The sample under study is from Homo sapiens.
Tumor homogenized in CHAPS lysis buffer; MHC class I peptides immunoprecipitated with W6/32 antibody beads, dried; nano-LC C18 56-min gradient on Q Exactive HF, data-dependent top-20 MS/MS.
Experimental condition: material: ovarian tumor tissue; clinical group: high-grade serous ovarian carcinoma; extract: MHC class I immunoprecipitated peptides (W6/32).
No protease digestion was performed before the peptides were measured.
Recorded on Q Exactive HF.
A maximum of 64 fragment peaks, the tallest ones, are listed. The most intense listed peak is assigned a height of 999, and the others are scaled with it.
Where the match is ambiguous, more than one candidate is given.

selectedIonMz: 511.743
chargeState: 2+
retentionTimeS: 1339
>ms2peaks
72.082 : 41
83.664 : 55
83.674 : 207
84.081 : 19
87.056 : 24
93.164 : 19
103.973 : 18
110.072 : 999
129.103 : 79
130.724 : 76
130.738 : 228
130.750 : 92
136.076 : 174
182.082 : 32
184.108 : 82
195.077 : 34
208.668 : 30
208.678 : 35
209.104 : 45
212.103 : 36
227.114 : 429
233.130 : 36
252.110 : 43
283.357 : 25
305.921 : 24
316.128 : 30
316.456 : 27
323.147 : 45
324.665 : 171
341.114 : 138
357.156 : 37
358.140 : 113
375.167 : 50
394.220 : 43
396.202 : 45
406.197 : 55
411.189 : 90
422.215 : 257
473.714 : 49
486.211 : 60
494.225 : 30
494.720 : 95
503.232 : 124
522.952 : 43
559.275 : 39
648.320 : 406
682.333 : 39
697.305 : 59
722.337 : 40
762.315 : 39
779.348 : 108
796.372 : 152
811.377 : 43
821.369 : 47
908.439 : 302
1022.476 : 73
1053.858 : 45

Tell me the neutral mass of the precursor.
Computed: 1021.471 Da. Method: (m/z − 1.00728) × 2.

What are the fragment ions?
72.082  imm. V
87.056  a1+
110.072  imm. H
136.076  imm. Y
184.108  a2+
195.077  b2-NH3+
209.104  y2-H2O+
212.103  b2+
227.114  y2+
252.110  int HN
323.147  int HNA
324.665  y6++
357.156  b3-H2O+
358.140  b3-NH3+
375.167  b3+
406.197  y7++
422.215  int HNAV
486.211  int YHNA
503.232  parent-NH3++
648.320  y6+
682.333  int PYHNAV
697.305  b6+
779.348  b7-NH3+
796.372  b7+
908.439  y8+
1022.476  parent+

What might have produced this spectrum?
* NPYHNAVHA | 99%

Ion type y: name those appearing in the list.
y2, y6, y7 and y8.

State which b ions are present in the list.
b2, b3, b6 and b7.

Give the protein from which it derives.
High affinity 3',5'-cyclic-AMP phosphodiesterase 7A (PDE7A, Q13946), residues 209 to 217; it is shared, with other genes numbering 1.

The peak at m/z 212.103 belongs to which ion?
What appears at m/z 212.103 is b2+, namely the first 2 residues (NP), charge 1+.